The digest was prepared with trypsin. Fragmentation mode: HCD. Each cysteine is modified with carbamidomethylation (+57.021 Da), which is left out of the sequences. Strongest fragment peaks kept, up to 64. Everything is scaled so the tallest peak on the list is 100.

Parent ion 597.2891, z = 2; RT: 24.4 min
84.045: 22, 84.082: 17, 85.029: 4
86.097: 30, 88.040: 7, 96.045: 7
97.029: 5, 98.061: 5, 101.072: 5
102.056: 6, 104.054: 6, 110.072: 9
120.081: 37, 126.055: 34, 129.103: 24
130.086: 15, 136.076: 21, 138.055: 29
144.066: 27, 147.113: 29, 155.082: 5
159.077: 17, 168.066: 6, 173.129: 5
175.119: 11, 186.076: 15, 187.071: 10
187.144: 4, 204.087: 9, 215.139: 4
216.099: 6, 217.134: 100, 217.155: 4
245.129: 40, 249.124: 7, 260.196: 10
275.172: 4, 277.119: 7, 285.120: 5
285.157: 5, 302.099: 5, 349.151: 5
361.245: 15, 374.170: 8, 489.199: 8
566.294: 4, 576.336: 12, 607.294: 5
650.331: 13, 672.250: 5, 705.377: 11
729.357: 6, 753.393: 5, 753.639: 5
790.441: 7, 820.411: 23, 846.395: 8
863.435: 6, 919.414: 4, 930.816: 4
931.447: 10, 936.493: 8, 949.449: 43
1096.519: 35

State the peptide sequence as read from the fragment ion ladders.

The precursor, m/z 597.2891 with charge state 2+, has neutral mass 1192.564 Da.

With water plus a proton (19.018) as the starting point, the y ladder from the C-terminus reads:
y1 147.113: +128.095 = K
y2 260.196: +113.083 = L/I
y3 361.245: +101.049 = T
y5 576.336: +215.091 = a mass that would fit N + T, or Q + S
y6 705.377: +129.041 = E
y7 820.411: +115.034 = D
y8 949.449: +129.038 = E
y9 1096.519: +147.070 = F
From the last y ion to the intact peptide (MH+): 97.05 = P

b ladder from the N-terminus, baseline proton = 1.007:
b2 245.129: +244.122 = a mass that would fit F + P, or L/I + M
b3 374.170: +129.041 = E
b4 489.199: +115.029 = D

The steps fix PFEDE<gap 215.091>TLK, where a mass stands for residues that they leave open. Leu and Ile weigh the same, so both are written L.

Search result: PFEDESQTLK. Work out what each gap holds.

- SQ: calculated 215.091, observed 215.091
Its calculated mass is 1192.561 Da, and the precursor gives 1192.564.

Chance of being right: 99%
Matched peaks:
m/z 217.134: a2
m/z 949.449: y8
m/z 245.129: b2
m/z 120.081: immonium F
m/z 1096.519: y9
m/z 86.097: immonium L/I
m/z 147.113: y1
m/z 129.103: y1-H2O
m/z 820.411: y7
m/z 84.045: immonium E-H2O
m/z 84.082: immonium K-NH3
m/z 130.086: y1-NH3
m/z 361.245: y3
m/z 576.336: y5
m/z 705.377: y6
m/z 260.196: y2
m/z 931.447: y8-H2O
m/z 489.199: b4
m/z 374.170: b3
m/z 88.040: immonium D
m/z 249.124: int. FE-CO
m/z 277.119: int. FE
m/z 102.056: immonium E
m/z 216.099: int. SQ
m/z 101.072: immonium Q
m/z 187.144: int. TL-CO
m/z 215.139: int. TL